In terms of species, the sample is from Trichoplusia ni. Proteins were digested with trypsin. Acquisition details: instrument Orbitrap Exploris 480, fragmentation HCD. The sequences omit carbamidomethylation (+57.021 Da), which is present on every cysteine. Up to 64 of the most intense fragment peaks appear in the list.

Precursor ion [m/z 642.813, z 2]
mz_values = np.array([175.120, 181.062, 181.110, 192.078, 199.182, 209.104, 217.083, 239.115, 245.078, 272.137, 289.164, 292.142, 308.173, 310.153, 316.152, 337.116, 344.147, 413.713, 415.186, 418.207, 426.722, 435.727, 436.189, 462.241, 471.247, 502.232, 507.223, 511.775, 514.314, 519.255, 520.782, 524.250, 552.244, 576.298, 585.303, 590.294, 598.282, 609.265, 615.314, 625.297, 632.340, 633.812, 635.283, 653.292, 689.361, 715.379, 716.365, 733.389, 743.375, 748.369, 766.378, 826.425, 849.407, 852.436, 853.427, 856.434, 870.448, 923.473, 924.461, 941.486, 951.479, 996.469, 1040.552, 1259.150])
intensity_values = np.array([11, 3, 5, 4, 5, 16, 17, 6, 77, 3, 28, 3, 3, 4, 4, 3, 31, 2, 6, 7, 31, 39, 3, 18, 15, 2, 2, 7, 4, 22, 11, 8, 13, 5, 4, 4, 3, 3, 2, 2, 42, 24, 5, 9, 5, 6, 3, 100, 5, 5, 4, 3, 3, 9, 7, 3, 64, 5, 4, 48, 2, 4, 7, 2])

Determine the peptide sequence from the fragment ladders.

The precursor's neutral mass is 1283.611 Da, given m/z 642.813 and charge 2+.

y series, reading in from the C-terminus, initial value water plus a proton (19.018):
y1 175.120: +156.102 = R
y2 289.164: +114.044 = N
y3 418.207: +129.043 = E
y4 519.255: +101.048 = T
y5 632.340: +113.085 = L/I
y6 733.389: +101.049 = T
y7 870.448: +137.059 = H
y8 941.486: +71.038 = A
y9 1040.552: +99.066 = V
What is left from the last y ion to MH+: 244.07 = a gap consistent with D + E

b ladder from the N-terminus, baseline proton = 1.007:
b2 245.078: +244.071 = a gap consistent with D + E, or M(+15.99) + P
b3 344.147: +99.069 = V
b4 415.186: +71.039 = A
b5 552.244: +137.058 = H
b6 653.292: +101.048 = T
b7 766.378: +113.086 = L/I
b9 996.469: +230.091 = a gap consistent with E + T, or M + V
From the end of the b ladder to the whole peptide (MH+, less water): 270.14 = a gap consistent with N + R

Together the steps give [244.071 Da]VAHTLTENR, with each open stretch written as its mass. Mass does not tell L from I, so L stands for either.

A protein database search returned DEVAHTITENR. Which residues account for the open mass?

The gap of 244.071 is DE, calculated 244.070.
Total: 1283.611 Da calculated, 1283.611 Da from the precursor.

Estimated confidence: 95%
Ions assigned:
* 733.389 = y6
* 245.078 = b2
* 870.448 = y7
* 941.486 = y8
* 632.340 = y5
* 435.727 = y7++
* 344.147 = b3
* 426.722 = y7-H2O++
* 289.164 = y2
* 633.812 = precursor-H2O++
* 519.255 = y4
* 462.241 = y8-H2O++
* 217.083 = a2
* 209.104 = AH internal
* 471.247 = y8++
* 552.244 = b5
* 175.120 = y1
* 520.782 = y9++
* 852.436 = y7-H2O
* 653.292 = b6
* 524.250 = a5
* 853.427 = y7-NH3
* 1040.552 = y9
* 418.207 = y3
* 511.775 = y9-H2O++
* 715.379 = y6-H2O
* 239.115 = HT internal
* 415.186 = b4
* 576.298 = y10-H2O++
* 748.369 = b7-H2O
* 923.473 = y8-H2O
* 181.110 = AH-CO internal
* 635.283 = b6-H2O
* 310.153 = AHT internal
* 924.461 = y8-NH3
* 996.469 = b9
* 585.303 = y10++
* 766.378 = b7
* 316.152 = a3
* 716.365 = y6-NH3
* 272.137 = y2-NH3
* 308.173 = VAH internal
* 849.407 = b8-H2O
* 292.142 = AHT-H2O internal
* 615.314 = y5-NH3
* 625.297 = a6
* 502.232 = y4-NH3